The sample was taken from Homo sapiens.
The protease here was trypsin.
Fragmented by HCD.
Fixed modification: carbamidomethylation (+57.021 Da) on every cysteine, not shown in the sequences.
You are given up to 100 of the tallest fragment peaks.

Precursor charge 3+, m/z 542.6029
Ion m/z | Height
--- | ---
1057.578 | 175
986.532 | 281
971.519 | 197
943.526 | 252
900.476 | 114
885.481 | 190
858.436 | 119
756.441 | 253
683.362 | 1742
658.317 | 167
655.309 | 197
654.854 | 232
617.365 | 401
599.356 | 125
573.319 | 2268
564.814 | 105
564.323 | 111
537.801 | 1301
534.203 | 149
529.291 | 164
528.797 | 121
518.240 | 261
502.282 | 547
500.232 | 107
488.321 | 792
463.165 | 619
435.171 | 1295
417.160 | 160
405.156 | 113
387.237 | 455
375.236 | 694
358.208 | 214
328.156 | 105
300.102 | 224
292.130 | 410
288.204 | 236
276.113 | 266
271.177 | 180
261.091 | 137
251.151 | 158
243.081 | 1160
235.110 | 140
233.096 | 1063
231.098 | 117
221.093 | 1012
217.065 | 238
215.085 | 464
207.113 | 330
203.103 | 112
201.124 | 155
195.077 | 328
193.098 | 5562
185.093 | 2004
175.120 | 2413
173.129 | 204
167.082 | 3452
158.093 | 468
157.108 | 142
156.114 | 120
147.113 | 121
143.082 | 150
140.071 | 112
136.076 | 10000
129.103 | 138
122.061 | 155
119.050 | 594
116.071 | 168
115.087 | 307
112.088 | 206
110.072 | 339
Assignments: 175.12 = y1+ +R, 288.20 = y2+ +L, 375.24 = y3+ +S, 488.32 = y4+ +I, 617.37 = y5+ +E, 387.24 = y6++ +R, 502.28 = y8++ +TE, 537.80 = y9++ +A, 573.32 = y10++ +A, 654.85 = y11++ +Y, 683.36 = y12++ +G, 261.09 = b2+ +EM, 157.11 = y1-H2O+, 158.09 = y1-NH3+, 271.18 = y2-NH3+, 358.21 = y3-NH3+, 599.36 = y5-H2O+, 756.44 = y6-NH3+, 885.48 = y7-NH3+, 986.53 = y8-NH3+, 528.80 = y9-H2O++, 529.29 = y9-NH3++, 243.08 = b2-H2O+, 300.10 = b3-H2O+, 463.17 = b4-H2O+, 534.20 = b5-H2O+, 233.10 = a2+, 115.09 = internal-AA-CO, 143.08 = internal-AA, 173.13 = internal-IS-CO, 193.10 = internal-GY-CO, 201.12 = internal-IS, 203.10 = internal-TE-CO, 207.11 = internal-YA-CO, 221.09 = internal-GY, 231.10 = internal-TE, 235.11 = internal-YA, 292.13 = internal-GYA, 112.09 = Imm-R-NH3, 136.08 = Imm-Y
Rank 1: EMGYAATEREISLR (prob. 99%)
Matched intensity: 74%
From protein: Butyrophilin subfamily 3 member A2 (BTN3A2, P78410)
Protein's organism: Homo sapiens
Observed mass: 1624.787 Da